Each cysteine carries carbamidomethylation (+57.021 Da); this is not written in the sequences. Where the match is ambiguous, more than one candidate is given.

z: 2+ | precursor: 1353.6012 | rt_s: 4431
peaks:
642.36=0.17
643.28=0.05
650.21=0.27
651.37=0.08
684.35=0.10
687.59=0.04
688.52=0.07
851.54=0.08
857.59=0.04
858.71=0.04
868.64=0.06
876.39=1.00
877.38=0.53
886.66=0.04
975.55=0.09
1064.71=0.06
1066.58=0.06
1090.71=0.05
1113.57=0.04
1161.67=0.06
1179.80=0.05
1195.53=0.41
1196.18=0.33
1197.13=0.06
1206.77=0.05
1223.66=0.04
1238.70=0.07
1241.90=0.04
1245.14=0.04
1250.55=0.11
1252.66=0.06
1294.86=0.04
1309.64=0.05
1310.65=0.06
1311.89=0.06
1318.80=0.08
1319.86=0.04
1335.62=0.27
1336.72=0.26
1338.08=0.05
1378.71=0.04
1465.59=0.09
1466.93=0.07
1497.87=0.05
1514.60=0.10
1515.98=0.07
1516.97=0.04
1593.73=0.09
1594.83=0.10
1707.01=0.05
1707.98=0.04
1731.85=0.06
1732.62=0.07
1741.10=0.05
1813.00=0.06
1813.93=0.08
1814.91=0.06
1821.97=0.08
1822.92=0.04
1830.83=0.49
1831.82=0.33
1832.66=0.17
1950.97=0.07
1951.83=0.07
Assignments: 650.21 = y6 | 876.39 = y8 +PE | 975.55 = y9 +V | 1250.55 = y11 +CD | 1378.71 = y12 +Q | 1465.59 = y13 +S | 1593.73 = y14 +Q | 1950.97 = y17 +EDI | 1195.53 = y22 2+ | 1245.14 = y23 2+ +V | 1113.57 = b11 | 1731.85 = b16 | 1830.83 = b17 +V | 1223.66 = b12-H2O | 1310.65 = b13-H2O | 651.37 = y6 M+1 | 877.38 = y8 M+1 | 1594.83 = y14 M+1 | 1831.82 = b17 M+1 | 1951.83 = y17 M+1
Potential peptides:
#1 CGVPGLTAEDIQSQCDVPEGPYTGR	confident
Formula: C112H176N32O42S2; Calculated monoisotopic mass: 2705.2061 Da; Mass error: -6.8 ppm; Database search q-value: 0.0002; Source protein: 5'-nucleotidase family protein (MXAN_2661, Q1D8Z3); Order not fixed by the main ion series: C1-G2, P4-A8, E9-I11, C15-D16, P18-E19, G20-R25

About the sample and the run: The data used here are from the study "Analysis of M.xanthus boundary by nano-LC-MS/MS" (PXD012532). Species: Myxococcus xanthus DK 1622. Conditions of this sample: strain: DK1622; material: colony cells from interaction zone; medium: CTT agar (1.5%); pairing: wild type with wild type (non-boundary); genotype: wild type. Enzyme: trypsin. Acquired on LTQ Orbitrap Velos with CID. MS2 resolution: low (0.5 m/z tolerance).